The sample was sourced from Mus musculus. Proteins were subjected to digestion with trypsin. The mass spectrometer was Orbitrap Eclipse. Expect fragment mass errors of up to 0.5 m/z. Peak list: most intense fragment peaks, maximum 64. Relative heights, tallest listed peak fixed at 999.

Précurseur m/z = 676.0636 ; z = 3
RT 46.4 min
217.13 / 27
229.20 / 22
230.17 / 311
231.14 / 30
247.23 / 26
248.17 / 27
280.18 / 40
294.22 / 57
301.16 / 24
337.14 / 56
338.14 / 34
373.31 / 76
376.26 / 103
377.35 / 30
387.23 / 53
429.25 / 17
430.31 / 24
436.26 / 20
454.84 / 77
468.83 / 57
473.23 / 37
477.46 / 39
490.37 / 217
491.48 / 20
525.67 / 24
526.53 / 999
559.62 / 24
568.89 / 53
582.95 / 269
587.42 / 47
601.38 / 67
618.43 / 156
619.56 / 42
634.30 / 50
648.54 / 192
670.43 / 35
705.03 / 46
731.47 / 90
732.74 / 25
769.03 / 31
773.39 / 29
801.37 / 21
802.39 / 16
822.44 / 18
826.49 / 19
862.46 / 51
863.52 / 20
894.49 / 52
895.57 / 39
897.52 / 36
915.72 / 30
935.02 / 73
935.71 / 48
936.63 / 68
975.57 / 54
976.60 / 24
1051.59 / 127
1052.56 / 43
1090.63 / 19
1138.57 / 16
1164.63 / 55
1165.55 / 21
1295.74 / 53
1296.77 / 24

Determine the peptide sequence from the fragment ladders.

Precursor (3+) at m/z 676.0636: neutral mass 2025.169 Da.

y series | from C-terminus | start H2O + H+ (19.018):
y1 376.26: +357.24 = K(+229.16)
y2 490.37: +114.11 = N
y3 618.43: +128.06 = Q
y4 731.47: +113.04 = L/I
y5 862.46: +130.99 = M
y6 975.57: +113.11 = L/I
y7 1090.63: +115.06 = D
Last y ion to whole peptide (MH+): 935.55 = a gap (residues unknown)

b ions, from the N-terminus, starting at a proton (1.007):
b1 587.42: +586.41 = K(+229.16) with the terminal +229.16
b3 936.63: +349.21 = a gap that fits W + Y (order open)
b4 1051.59: +114.96 = D
b5 1164.63: +113.04 = L/I
b6 1295.74: +131.11 = M

Reading, N- to C-terminus: [+229.1629]-K[+229.1629](349.21 Da)DLMLQNK[+229.1629] (unresolved stretches are given as masses). L = Leu or Ile.

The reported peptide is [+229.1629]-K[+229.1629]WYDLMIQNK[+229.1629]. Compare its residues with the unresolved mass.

Gap 349.21 -> WY (349.143)
Peptide mass: 2025.169 Da (calculated).

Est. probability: 0.99
Annotation:
- 526.53: b4^2
- 582.95: b5^2
- 490.37: y2
- 648.54: b6^2
- 618.43: y3
- 1051.59: b4
- 376.26: y1
- 731.47: y4
- 936.63: b3
- 601.38: y3-NH3
- 294.22: b1^2
- 468.83: b3^2
- 1164.63: b5
- 975.57: y6
- 1295.74: b6
- 387.23: b2^2
- 862.46: y5
- 587.42: b1
- 705.03: b7^2
- 1052.56: b4 13C
- 619.56: y3 13C
- 769.03: b8^2
- 377.35: y1 13C
- 976.60: y6 13C
- 1296.77: b6 13C
- 1165.55: b5 13C
- 491.48: y2 13C
- 863.52: y5 13C
- 1090.63: y7